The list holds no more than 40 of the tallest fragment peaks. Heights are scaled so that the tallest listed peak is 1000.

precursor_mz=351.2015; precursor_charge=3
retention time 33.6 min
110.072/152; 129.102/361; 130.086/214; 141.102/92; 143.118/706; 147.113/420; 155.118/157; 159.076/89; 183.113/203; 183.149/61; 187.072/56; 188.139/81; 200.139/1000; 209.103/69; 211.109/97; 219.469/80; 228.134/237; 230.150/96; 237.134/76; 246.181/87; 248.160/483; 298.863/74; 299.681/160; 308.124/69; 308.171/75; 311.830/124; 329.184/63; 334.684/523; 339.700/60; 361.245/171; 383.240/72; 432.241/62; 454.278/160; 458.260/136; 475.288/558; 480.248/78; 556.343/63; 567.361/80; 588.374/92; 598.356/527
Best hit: (+57.02)-LQGEIAHVK
How sure: 0.70
Precursor neutral mass: 1050.583 Da
Peaks accounted for:
H immonium	110.072
y1-H2O	129.102
y1-NH3	130.086
a1	143.118
y1	147.113
y2	246.181
int. AHV	308.171
y6-H2O^2	339.700
y3	383.240
y8-H2O^2	432.241
y4	454.278
y5	567.361

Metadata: Organism of origin: Homo sapiens. Conditions of this sample: material: CD4+ T helper cells (TH0 culture); treatment: UV crosslinking; extract: oligo-dT RNA interactome capture eluate, RNase treated. The protein sample was treated with trypsin for digestion. These are HCD spectra acquired on Q Exactive HF.